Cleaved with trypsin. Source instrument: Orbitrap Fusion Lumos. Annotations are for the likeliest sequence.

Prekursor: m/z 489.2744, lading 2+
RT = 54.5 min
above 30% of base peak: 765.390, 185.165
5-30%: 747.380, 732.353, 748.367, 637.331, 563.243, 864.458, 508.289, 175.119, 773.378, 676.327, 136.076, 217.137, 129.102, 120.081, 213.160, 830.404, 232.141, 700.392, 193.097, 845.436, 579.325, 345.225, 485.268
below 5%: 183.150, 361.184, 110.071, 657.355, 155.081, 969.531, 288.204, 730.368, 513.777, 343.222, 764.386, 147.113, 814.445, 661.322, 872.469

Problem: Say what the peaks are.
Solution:
765.390 y6
185.165 a2
747.380 y6-H2O
748.367 y6-NH3
864.458 y7
175.119 y1
136.076 imm(Y)
213.160 b2
579.325 y4
657.355 b6-H2O

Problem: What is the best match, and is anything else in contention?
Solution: LVGEYLQR
Conf.: 90%
Other contenders: none close
Probably mixed in: FGPLSDADR, 2+, precursor 489.24. Ions: y3 361.184, y5 563.243, y6 676.327, y7 773.378, y8 830.404